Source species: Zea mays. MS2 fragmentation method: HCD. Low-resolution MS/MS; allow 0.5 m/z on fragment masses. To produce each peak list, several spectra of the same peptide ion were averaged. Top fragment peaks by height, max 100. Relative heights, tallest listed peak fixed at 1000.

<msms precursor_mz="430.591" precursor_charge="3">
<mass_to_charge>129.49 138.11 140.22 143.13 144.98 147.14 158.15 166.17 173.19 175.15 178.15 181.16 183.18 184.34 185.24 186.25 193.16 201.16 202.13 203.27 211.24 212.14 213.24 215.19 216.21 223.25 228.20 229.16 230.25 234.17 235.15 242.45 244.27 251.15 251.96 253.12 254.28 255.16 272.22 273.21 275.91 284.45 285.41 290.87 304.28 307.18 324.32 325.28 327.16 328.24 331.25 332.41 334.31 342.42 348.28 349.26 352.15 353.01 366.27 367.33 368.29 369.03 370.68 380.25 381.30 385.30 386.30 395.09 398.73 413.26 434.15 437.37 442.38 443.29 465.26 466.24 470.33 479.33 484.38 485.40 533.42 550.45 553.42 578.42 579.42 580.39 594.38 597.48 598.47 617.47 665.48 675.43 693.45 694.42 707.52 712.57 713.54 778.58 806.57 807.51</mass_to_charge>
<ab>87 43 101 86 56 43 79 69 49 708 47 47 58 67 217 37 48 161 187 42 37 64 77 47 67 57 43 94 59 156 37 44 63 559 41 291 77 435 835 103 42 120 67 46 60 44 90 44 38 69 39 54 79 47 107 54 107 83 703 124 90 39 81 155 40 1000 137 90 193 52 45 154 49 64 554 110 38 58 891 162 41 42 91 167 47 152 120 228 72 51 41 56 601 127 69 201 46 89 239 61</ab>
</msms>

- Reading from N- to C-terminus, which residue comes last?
  R, arginine.

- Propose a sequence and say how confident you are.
  #1 LHDVIDLVIPR, 0.99

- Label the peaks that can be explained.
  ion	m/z
y1	175.15
a2	223.25
b2	251.15
y2-NH3	255.16
y2	272.22
b3	366.27
y3	385.30
y3+i	386.30
b4	465.26
b4+i	466.24
y4	484.38
y4+i	485.40
b5	578.42
b5+i	579.42
y5	597.48
y5+i	598.47
b6	693.45
b6+i	694.42
y6	712.57
y6+i	713.54
b7	806.57
b7+i	807.51

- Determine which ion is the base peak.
  Ion y3 is the peak at m/z 385.30: the last 3 residues (IPR), charge 1+.